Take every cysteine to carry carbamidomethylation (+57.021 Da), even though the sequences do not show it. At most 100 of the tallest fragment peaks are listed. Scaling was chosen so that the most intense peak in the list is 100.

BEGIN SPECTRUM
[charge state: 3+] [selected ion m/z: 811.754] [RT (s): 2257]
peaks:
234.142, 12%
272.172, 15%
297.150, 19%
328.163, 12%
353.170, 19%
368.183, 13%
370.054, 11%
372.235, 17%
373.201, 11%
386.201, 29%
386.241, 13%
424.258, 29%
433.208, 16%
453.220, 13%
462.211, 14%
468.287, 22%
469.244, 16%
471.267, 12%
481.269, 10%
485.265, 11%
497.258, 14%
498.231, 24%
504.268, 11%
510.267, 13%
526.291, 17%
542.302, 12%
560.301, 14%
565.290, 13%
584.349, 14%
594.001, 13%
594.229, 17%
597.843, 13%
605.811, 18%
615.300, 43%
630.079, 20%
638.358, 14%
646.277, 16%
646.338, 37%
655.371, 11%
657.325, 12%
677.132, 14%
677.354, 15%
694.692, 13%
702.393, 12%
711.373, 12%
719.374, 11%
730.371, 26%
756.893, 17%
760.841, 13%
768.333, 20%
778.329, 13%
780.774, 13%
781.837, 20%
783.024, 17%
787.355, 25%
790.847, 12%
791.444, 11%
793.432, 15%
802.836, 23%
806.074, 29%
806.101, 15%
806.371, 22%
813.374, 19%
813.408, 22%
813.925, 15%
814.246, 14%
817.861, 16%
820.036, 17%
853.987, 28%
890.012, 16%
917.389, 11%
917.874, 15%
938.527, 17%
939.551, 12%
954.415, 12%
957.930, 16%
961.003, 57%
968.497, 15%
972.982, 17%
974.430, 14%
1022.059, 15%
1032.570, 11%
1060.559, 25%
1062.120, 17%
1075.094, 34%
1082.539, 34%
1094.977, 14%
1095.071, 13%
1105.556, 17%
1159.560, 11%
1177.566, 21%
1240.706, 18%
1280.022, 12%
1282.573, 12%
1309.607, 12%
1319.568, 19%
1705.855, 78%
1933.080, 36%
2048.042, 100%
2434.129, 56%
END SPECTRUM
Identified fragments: nothing assigned
Best candidate: no reliable match

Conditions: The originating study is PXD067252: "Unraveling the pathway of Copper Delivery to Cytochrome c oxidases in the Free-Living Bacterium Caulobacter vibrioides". The material is from Caulobacter vibrioides NA1000. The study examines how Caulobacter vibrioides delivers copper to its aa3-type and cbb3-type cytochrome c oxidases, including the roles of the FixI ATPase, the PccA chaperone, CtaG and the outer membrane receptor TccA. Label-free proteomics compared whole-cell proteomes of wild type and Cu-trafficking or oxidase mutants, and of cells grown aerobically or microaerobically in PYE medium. Sample conditions: strain: NA1000; material: whole cells. Digestion was done with trypsin. Instrument for these spectra: timsTOF Pro.